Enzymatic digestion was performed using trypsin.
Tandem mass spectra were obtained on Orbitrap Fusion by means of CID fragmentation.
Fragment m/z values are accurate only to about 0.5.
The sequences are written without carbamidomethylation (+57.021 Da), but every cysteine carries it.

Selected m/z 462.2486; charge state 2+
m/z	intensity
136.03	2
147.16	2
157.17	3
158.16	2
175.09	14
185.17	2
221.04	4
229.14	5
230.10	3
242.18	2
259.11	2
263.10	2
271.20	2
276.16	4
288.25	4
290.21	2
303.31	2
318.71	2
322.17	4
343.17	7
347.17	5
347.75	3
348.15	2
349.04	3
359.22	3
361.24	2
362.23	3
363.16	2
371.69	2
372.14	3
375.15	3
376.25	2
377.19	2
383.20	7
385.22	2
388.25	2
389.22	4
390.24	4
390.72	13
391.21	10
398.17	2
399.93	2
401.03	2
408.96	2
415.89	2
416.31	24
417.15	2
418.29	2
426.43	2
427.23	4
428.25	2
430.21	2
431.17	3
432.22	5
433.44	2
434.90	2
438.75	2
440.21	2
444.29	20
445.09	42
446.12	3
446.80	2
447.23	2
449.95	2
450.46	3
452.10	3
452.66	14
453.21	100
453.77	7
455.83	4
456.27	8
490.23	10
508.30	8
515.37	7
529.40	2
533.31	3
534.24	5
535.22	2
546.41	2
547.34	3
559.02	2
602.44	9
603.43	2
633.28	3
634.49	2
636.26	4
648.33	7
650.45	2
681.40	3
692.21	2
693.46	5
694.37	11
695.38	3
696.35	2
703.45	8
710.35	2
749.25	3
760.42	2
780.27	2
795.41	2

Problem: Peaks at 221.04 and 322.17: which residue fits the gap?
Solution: Peak-to-peak difference 101.13; matches threonine (T), residue mass 101.05.

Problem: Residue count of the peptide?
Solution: Residue count: 9.

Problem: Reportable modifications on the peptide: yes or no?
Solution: No, nothing to report.

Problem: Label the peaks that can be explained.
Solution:
  157.17 y1-18
  175.09 y1
  221.04 b2
  271.20 y2-17
  288.25 y2
  322.17 b3
  359.22 y3
  391.21 b4-18
  416.31 y4
  417.15 y4 M+1
  453.21 precursor-18^2
  490.23 b5-18
  508.30 b5
  515.37 y5
  547.34 b6-18
  602.44 y6
  603.43 y6 M+1
  636.26 b7
  703.45 y7

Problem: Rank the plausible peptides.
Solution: YGTSVGAIR, probability 99%

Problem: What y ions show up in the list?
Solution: y1, y2, y3, y4, y5, y6 and y7.

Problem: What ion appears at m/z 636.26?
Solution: The ion at m/z 636.26 is b7, corresponding to the first 7 residues (YGTSVGA), charge 1+.

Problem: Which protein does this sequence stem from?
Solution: Guanylate kinase-like domain-containing protein (AB1Y20_013021, A0AB34IK85), residues 422 to 430.

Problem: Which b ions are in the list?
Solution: b2, b3, b5 and b7.